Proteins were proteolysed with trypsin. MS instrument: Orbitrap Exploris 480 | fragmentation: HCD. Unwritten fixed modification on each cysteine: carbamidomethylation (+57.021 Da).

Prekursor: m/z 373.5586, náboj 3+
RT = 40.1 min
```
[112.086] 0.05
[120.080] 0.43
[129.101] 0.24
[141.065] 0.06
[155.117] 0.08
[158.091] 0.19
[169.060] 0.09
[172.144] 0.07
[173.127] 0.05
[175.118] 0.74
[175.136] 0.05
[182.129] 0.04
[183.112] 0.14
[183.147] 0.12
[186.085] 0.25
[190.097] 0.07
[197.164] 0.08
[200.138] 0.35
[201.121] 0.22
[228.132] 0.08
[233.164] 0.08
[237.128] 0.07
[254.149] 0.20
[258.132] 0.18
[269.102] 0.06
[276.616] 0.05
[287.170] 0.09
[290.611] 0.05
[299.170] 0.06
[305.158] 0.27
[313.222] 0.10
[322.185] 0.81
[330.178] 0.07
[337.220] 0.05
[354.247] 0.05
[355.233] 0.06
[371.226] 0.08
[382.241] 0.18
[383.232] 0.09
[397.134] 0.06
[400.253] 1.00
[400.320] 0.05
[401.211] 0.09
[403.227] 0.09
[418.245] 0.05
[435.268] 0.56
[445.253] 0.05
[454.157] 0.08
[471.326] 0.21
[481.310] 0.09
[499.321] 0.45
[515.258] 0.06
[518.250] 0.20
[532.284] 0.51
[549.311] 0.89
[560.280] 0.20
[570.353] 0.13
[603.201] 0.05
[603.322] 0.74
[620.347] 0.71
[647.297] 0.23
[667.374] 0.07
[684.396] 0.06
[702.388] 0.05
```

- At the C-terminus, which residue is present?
  Arginine, i.e. R.

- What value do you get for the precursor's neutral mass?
  1117.654 Da, from (m/z − 1.00728) × 3.

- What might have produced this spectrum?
  KASLVANLFR
Certainty: 0.99

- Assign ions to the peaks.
  - 175.118: y1
- 322.185: y2
- 435.268: y3
- 549.311: y4
- 620.347: y5
- 200.138: b2
- 287.170: b3
- 400.253: b4
- 499.321: b5
- 570.353: b6
- 684.396: b7
- 158.091: y1-NH3
- 305.158: y2-NH3
- 418.245: y3-NH3
- 532.284: y4-NH3
- 603.322: y5-NH3
- 702.388: y6-NH3
- 182.129: b2-H2O
- 183.112: b2-NH3
- 382.241: b4-H2O
- 481.310: b5-H2O
- 667.374: b7-NH3
- 172.144: a2
- 471.326: a5
- 173.127: internal-SL-CO
- 186.085: internal-AN
- 201.121: internal-SL
- 228.132: internal-NL
- 299.170: internal-ANL
- 371.226: internal-ASLV
- 112.086: immonium R-NH3
- 120.080: immonium F

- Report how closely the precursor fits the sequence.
  Using the theoretical m/z of 373.5609, one obtains an error of -6.1 ppm.

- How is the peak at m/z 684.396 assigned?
  m/z 684.396 is due to b7, that is, the first 7 residues (KASLVAN), charge 1+.